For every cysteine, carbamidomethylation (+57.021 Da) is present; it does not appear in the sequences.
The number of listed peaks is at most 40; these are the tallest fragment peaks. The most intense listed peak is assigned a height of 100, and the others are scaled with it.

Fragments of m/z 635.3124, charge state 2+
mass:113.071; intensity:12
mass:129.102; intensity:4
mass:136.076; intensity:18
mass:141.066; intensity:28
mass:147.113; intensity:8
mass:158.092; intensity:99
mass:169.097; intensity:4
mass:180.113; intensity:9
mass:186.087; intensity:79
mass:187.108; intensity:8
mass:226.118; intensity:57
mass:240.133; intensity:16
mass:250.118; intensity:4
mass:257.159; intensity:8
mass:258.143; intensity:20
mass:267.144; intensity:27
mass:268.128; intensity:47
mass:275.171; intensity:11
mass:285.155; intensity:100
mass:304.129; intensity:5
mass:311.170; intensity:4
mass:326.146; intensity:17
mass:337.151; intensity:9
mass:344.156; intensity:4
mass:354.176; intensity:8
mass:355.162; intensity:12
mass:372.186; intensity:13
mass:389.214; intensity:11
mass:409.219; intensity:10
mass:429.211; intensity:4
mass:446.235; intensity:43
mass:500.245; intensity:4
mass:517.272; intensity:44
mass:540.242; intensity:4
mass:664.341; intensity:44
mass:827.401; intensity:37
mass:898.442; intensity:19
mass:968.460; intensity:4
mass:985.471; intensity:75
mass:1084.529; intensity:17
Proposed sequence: NAVSAYFAGNQK
Posterior probability: 99%
PTMs: none
Molecular formula: C56H84N16O18
Theoretical neutral mass: 1268.6149 Da
Mass error: -3.7 ppm
Explained intensity: 79%
Protein: Arfaptin-2 (ARFIP2, P53365)
Protein positions: 303-314
Precursor neutral mass: 1268.610 Da
Peak assignments: b3 at 285.155 | a2 at 158.092 | b2 at 186.087 | y9 at 985.471 | b3-17 at 268.128 | y5 at 517.272 | y6 at 664.341 | y4 at 446.235 | y7 at 827.401 | b3-18 at 267.144 | y2-17 at 258.143 | y8 at 898.442 | imm Y at 136.076 | b4 at 372.186 | b4-17 at 355.162 | y3 at 389.214 | y2 at 275.171 | a3 at 257.159 | int VS at 187.108 | y1 at 147.113 | b4-18 at 354.176 | y1-18 at 129.102 | y5-17 at 500.245 | y4-17 at 429.211 | int VS-18 at 169.097

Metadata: Species: Homo sapiens. Fragmentation technique: HCD.